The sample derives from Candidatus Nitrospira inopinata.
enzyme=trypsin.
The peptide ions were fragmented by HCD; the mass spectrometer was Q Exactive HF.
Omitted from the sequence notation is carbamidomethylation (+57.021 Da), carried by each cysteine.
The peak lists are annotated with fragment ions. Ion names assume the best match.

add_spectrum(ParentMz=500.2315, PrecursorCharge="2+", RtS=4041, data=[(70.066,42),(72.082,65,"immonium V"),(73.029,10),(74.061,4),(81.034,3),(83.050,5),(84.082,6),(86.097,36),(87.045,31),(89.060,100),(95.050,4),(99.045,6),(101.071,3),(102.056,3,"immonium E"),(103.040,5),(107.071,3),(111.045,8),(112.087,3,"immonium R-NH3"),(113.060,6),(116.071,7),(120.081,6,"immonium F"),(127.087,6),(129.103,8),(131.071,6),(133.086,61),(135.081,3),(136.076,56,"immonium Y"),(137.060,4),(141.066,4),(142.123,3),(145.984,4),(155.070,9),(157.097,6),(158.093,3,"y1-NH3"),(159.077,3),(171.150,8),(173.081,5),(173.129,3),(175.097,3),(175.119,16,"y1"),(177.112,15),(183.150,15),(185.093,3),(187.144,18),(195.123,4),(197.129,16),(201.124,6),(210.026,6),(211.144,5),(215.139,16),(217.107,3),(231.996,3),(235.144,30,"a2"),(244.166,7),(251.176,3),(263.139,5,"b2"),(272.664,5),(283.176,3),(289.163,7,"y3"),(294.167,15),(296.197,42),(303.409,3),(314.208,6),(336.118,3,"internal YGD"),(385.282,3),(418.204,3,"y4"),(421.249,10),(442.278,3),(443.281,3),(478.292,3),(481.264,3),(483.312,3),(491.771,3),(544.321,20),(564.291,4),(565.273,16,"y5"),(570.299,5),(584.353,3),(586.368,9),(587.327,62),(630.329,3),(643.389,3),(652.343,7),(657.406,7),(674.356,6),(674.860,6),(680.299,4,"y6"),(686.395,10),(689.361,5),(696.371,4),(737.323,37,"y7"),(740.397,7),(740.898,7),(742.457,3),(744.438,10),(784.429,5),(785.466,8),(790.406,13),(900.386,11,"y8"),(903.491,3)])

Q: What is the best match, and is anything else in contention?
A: VYGDFEGGR, almost certain

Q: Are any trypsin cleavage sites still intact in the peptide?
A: None.

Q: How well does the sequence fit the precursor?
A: Error +2.7 ppm vs. calculated m/z 500.2302.

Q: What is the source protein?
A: DUF3501 domain-containing protein (NITINOP_0532, A0A0S4KT24), residues 126 to 134.